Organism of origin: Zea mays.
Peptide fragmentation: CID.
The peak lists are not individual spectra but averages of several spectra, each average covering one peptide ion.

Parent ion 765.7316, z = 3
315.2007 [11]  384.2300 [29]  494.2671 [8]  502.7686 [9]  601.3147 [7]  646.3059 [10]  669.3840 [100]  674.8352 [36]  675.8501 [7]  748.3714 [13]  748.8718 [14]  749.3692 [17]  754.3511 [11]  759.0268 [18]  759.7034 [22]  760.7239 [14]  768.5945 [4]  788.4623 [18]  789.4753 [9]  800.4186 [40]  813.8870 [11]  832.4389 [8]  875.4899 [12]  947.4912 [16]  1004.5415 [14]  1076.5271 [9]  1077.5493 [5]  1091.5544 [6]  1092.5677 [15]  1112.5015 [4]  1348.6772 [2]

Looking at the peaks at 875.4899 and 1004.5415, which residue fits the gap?
A gap of 129.0516 fits glutamate (E), residue mass 129.0426.

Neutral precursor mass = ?
It is 2294.173 Da, since (m/z − 1.00728) × 3 gives that value.

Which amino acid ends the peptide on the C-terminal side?
Lysine, K.

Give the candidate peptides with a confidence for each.
NIRPPPISESQEFMPEKPAK (prob. 0.99)

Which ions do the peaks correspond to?
y3 315.20
b3 384.23
b9-NH3++ 494.27
b9++ 502.77
b11-H2O++ 601.31
y11++ 646.31
y6 669.38
b12++ 674.84
b13++ 748.37
b13++ M+1 748.87
b13++ M+2 749.37
y13++ 754.35
precursor-H2O+++ 759.70
b7 788.46
b7 M+1 789.48
y7 800.42
b14++ 813.89
b8 875.49
y8 947.49
b9 1004.54
y9 1076.53
b10 1091.55
b12 1348.68

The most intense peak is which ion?
m/z 669.3840 is y6: the last 6 residues (PEKPAK), charge 1+.